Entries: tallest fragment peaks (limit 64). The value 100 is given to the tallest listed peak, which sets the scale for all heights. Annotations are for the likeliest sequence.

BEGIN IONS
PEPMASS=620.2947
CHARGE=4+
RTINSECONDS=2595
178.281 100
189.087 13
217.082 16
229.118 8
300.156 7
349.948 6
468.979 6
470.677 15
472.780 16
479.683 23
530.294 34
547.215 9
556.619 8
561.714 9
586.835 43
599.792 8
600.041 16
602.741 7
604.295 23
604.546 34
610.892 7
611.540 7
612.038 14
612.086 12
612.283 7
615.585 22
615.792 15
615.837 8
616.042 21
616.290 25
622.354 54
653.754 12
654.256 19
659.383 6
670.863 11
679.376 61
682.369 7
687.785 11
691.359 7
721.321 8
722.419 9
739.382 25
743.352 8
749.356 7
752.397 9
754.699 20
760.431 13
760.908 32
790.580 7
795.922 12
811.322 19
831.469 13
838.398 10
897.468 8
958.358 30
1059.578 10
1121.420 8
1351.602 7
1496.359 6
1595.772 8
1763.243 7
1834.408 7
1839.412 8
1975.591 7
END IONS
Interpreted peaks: 659.383 (y5), 760.431 (y6 +T), 831.469 (y7 +A), 472.780 (y8^2+ +L), 1059.578 (y9 +D), 530.294 (y9^2+), 586.835 (y10^2+ +I), 622.354 (y11^2+ +A), 679.376 (y12^2+ +N), 760.908 (y13^2+ +Y), 556.619 (y14^3+ +M[Oxidation]), 754.699 (y19^3+), 217.082 (b2 +SE), 811.322 (b7), 958.358 (b8 +M[Oxidation]), 479.683 (b8^2+), 1121.420 (b9 +Y), 653.754 (b11^2+ +NA), 670.863 (y12-17^2+), 752.397 (y13-17^2+), 470.677 (b8-18^2+), 189.087 (a2), 604.295 (parent-64^4+), 615.792 (parent-18^4+), 616.042 (parent-17^4+), 229.118 (int(EV)), 300.156 (int(AID)), 604.546 (parent-64^4+ isotope), 616.290 (parent-17^4+ isotope)
Possible identities:
1. SEVHNEDM[Oxidation]YNAIDLATNKLER (confident, 99%)
Calculated monoisotopic mass: 2477.1493 Da | Matched intensity: 58% | Bonds covered: 11 of 20 | From protein: Ribosome hibernation promotion factor (yvyD, P28368) | Location: 66-86

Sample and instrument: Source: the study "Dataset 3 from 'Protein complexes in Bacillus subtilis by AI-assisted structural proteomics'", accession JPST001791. Organism of origin: Bacillus subtilis subsp. subtilis str. 168. In-cell crosslinking mass spectrometry with the cleavable crosslinker DSSO was used to map protein-protein interactions in Bacillus subtilis. For this dataset the soluble proteome of crosslinked cells was separated by protein size exclusion chromatography into pools, each digested, with crosslinked peptides enriched and fractionated by cation exchange and peptide size exclusion chromatography before LC-MS; results were used to validate AlphaFold-Multimer models. Conditions of this sample: strain: 168; material: cells, soluble proteome; treatment: in-cell crosslinking with DSSO; extract: crosslinked peptides enriched by cation exchange and size exclusion chromatography. Proteins were proteolysed with trypsin. Run on Orbitrap Fusion Lumos.